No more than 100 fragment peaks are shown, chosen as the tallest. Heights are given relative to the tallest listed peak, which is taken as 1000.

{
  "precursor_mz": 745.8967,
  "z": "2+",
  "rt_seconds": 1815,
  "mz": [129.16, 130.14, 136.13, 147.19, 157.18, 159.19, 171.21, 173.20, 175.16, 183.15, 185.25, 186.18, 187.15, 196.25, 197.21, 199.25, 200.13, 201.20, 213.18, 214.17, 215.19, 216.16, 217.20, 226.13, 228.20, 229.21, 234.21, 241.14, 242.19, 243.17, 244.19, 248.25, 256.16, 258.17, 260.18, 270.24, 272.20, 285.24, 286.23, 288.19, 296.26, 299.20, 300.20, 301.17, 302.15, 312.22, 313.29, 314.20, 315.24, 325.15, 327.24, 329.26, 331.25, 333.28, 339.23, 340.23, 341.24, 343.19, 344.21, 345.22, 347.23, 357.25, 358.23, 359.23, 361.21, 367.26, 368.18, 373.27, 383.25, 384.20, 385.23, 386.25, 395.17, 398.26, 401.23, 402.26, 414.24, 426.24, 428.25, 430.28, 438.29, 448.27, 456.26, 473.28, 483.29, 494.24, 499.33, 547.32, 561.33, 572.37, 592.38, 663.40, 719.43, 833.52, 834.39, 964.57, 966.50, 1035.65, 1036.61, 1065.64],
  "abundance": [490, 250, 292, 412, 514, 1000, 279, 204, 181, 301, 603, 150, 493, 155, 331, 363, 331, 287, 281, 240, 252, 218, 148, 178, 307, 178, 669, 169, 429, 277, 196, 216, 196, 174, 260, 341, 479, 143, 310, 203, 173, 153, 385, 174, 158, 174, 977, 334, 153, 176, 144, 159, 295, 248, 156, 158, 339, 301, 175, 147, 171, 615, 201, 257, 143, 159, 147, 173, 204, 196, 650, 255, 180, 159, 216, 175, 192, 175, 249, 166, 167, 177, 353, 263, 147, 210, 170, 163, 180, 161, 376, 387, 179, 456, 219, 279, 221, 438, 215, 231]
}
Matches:
1) LAQIVNQDDFISK (almost certain, 99%)
Molecular formula: C66H107N17O22
Theoretical neutral mass: 1489.7777 Da
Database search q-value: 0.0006
Neutral mass: 1489.779 Da
Stretches of unproven order: L1-A2, N6-D9
Peak identities:
129.16: y(1)-H2O
147.19: y(1)
157.18: a(2)
185.25: b(2)
234.21: y(2)
285.24: a(3)
296.26: b(3)-NH3
313.29: b(3)
329.26: y(3)-H2O
347.23: y(3)
398.26: a(4)
426.24: b(4)
494.24: y(4)
966.50: y(8)
1065.64: y(9)

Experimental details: This one is from Apis mellifera. Conditions of this sample: material: hemocytes; extract: cell-surface tryptic shaving peptides. Peptides were generated by digestion with trypsin. MS instrument: Orbitrap Exploris 240 | fragmentation: HCD. Fragments were measured at unit resolution, so match them within 0.5 m/z.